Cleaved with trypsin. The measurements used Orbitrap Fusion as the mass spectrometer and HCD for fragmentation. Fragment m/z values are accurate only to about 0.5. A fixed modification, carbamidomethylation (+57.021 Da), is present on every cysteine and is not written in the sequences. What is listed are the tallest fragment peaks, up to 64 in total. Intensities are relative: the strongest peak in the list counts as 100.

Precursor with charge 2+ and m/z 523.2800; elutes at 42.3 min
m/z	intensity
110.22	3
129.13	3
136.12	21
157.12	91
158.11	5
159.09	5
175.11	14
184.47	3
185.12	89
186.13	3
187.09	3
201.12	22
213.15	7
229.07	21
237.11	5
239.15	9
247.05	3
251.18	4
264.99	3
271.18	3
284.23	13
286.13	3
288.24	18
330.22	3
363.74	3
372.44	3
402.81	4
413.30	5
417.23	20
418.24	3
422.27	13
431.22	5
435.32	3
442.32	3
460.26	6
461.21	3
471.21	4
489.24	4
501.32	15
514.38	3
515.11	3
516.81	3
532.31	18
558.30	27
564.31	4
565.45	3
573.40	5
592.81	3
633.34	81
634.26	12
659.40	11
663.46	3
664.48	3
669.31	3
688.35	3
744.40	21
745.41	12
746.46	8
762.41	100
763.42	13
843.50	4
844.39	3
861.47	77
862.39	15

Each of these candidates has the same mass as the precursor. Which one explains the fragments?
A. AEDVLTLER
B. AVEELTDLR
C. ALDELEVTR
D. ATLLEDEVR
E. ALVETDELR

E fits best.

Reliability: firm, 99%
Annotated peaks: 175.11 -> y1, 288.24 -> y2, 417.23 -> y3, 532.31 -> y4, 633.34 -> y5, 762.41 -> y6, 861.47 -> y7, 431.22 -> y7^2, 185.12 -> b2, 284.23 -> b3, 413.30 -> b4, 271.18 -> y2-17, 744.40 -> y6-18, 422.27 -> y7-18^2, 157.12 -> a2, 418.24 -> y3 13C, 634.26 -> y5 13C, 763.42 -> y6 13C, 862.39 -> y7 13C